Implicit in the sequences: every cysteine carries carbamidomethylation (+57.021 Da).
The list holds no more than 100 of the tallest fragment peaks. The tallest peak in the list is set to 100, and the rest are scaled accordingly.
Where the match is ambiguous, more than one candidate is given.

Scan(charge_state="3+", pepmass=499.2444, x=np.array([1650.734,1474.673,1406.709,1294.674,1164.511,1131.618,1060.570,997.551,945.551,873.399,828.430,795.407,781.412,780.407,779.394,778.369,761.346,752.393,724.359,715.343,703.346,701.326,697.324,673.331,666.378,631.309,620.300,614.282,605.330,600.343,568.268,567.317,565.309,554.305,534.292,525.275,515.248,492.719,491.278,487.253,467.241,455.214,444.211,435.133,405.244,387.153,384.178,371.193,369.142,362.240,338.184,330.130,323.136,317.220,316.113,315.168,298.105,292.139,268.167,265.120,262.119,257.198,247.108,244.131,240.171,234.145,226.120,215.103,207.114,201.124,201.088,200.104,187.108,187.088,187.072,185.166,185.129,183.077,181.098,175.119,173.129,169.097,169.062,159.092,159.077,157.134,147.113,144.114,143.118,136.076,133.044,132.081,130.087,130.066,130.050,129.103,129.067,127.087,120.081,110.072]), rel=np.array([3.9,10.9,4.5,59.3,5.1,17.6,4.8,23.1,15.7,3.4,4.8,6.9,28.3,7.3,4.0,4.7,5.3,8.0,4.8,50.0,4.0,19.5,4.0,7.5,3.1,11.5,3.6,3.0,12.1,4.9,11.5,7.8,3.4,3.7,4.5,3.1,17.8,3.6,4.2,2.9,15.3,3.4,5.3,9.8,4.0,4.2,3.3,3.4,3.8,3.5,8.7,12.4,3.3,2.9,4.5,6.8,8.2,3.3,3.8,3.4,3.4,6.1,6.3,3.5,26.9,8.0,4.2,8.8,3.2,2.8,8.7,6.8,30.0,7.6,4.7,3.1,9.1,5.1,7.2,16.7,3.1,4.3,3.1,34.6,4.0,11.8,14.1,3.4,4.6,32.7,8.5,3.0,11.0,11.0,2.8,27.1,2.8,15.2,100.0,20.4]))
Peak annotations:
147.113 y1
234.145 y2
405.244 y3
534.292 y4
795.407 y6
244.131 b2
315.168 b3
444.211 b4
515.248 b5
701.326 b6
129.103 y1-H2O
130.087 y1-NH3
631.309 y5-NH3
778.369 y6-NH3
226.120 b2-H2O
487.253 a5
673.331 a6
298.105 internal DAE-H2O
316.113 internal DAE
387.153 internal DAEA
120.081 imm(F)
159.092 imm(W)
Rank 1: KDAEAWFNEK[Carbamyl]SK (90%)
Modifications: carbamylation on K10; Calculated monoisotopic mass: 1494.7103 Da; Intensity explained: 31%; Bonds covered: 9 of 11; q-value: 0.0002; Measured neutral mass: 1494.711 Da; Order taken from the database: K1-D2, F7-N8

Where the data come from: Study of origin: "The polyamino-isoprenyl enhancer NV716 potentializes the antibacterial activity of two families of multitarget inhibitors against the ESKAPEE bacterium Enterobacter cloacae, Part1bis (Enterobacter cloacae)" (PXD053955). Biological source: Enterobacter cloacae. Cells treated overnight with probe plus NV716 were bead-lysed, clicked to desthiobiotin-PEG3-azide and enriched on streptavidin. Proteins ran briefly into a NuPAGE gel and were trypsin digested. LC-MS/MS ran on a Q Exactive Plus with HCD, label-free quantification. The sample: strain: ATCC 23355; material: cell lysate; extract: streptavidin enrichment of click-labelled proteins. For digestion, trypsin was used. The instrument used was Q Exactive Plus. These are deconvoluted peaks, so an ion of higher charge, the precursor included, can appear at its 1+ m/z.